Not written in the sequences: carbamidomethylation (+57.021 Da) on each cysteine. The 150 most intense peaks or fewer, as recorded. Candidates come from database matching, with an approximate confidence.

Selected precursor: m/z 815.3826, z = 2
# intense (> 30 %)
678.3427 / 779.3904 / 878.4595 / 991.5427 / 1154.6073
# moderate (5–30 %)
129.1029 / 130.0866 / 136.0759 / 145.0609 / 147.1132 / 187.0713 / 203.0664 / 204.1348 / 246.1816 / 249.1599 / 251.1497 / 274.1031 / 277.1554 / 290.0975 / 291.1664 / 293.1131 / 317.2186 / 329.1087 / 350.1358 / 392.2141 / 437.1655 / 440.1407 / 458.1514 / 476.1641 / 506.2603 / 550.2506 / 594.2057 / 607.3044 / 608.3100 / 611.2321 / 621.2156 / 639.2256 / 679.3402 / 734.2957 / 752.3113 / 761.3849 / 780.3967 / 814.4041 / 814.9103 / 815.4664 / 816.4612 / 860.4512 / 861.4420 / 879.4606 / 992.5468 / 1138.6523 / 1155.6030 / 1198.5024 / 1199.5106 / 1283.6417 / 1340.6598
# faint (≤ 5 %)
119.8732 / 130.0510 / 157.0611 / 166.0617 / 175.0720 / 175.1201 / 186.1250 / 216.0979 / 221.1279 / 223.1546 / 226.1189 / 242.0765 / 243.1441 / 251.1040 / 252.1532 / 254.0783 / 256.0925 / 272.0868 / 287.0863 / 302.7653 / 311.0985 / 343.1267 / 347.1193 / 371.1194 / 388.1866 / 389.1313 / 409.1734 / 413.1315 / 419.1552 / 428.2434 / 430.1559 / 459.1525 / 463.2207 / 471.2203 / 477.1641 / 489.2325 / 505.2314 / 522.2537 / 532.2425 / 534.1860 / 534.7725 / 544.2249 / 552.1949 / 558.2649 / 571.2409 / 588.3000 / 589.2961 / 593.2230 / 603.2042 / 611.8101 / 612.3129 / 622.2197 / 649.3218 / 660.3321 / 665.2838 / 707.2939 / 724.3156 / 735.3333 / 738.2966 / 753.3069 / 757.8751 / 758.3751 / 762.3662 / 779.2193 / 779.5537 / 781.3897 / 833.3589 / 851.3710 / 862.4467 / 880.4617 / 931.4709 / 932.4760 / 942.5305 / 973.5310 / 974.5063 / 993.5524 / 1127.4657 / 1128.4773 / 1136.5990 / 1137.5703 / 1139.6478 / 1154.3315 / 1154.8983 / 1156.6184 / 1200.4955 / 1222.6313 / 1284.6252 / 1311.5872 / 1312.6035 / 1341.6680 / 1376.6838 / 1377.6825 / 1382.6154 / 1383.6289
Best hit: SDSGEYLVTATNTSGK
Posterior probability: 0.99
PTMs: none
Elemental formula: C67H108N18O29
Calculated monoisotopic mass: 1628.7530 Da
Explained intensity: 72%
Cleavages seen: 14 of 15
Protein match: Bent, isoform F (bt, D1YSG0)
Protein positions: 4751-4766
Species: Drosophila melanogaster
Order not shown by the fragments: S1-D2
What each peak is: 779.3904 y(8), 878.4595 y(9), 991.5427 y(10), 1154.6073 y(11), 678.3427 y(7), 879.4606 y(9) 13C, 780.3967 y(8) 13C, 274.1031 int SGE, 607.3044 y(6), 992.5468 y(10) 13C, 458.1514 b(5)-H2O, 1155.6030 y(11) 13C, 136.0759 immonium Y, 203.0664 b(2), 476.1641 b(5), 621.2156 b(6)-H2O, 506.2603 y(5), 249.1599 int YL-CO, 392.2141 y(4), 329.1087 b(4)-H2O, 639.2256 b(6), 291.1664 y(3), 129.1029 y(1)-H2O, 147.1132 y(1), 734.2957 b(7)-H2O, 437.1655 int SGEY, 277.1554 int YL, 752.3113 b(7), 350.1358 int GEY, 860.4512 y(9)-H2O, 145.0609 int SG, 761.3849 y(8)-H2O, 293.1131 int EY, 290.0975 b(3), 130.0866 y(1)-NH3, 1283.6417 y(12), 187.0713 int GE, 679.3402 y(7) 13C, 1340.6598 y(13), 611.2321 a(6), 204.1348 y(2), 608.3100 y(6) 13C, 256.0925 int SGE-H2O, 489.2325 y(5)-NH3, 1341.6680 y(13) 13C, 724.3156 a(7), 973.5310 y(10)-H2O, 272.0868 b(3)-H2O, 216.0979 int TN, 880.4617 y(9) 13C2, 347.1193 b(4), 175.0720 a(2), 622.2197 b(6)-H2O 13C, 851.3710 b(8), 993.5524 y(10) 13C2, 762.3662 y(8)-NH3, 186.1250 y(2)-H2O, 660.3321 y(7)-H2O, 1136.5990 y(11)-H2O, 463.2207 int GEYL, 477.1641 b(5) 13C, 459.1525 b(5)-H2O 13C, 1137.5703 y(11)-NH3, 589.2961 y(6)-H2O, 389.1313 int DSGE

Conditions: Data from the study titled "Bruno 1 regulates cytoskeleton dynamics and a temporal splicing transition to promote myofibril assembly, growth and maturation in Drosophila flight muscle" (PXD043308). The sample under study is from Drosophila melanogaster. Recorded for this sample: material: flight muscle. Proteolytic enzyme: trypsin. Data were collected with HCD fragmentation on Q Exactive HF.